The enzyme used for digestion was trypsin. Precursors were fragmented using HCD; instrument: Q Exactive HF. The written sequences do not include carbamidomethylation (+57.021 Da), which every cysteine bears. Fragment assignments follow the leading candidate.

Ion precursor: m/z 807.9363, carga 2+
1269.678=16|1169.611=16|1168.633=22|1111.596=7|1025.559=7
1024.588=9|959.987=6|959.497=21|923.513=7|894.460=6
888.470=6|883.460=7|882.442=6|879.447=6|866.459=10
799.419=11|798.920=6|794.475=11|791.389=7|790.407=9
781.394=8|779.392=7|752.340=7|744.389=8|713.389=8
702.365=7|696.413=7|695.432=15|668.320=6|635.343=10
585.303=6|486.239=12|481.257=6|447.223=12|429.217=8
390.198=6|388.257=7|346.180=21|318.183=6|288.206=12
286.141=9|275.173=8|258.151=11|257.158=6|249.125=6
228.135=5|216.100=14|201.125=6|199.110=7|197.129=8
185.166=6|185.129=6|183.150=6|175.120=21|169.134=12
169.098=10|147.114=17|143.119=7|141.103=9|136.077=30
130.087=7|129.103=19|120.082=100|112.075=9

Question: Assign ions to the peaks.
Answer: 120.082 immonium F, 129.103 y1-H2O, 130.087 y1-NH3, 147.114 y1, 199.110 b2, 249.125 int FT, 275.173 y2, 286.141 int EVG, 318.183 a3, 346.180 b3, 388.257 y3, 429.217 b4-H2O, 447.223 b4, 486.239 b5-H2O, 635.343 y12^2+, 695.432 y6, 744.389 y14^2+, 794.475 y7, 798.920 prec-H2O^2+, 799.419 prec-NH3^2+, 923.513 y8, 1024.588 y9, 1111.596 y10, 1168.633 y11, 1269.678 y12

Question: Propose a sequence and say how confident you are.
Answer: [Formyl]-VAFTGSTEVGHLIQK
Confidence: high

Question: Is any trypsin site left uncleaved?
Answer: It has none.

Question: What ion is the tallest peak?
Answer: m/z 120.082 corresponds to immonium F, i.e. the immonium ion of phenylalanine.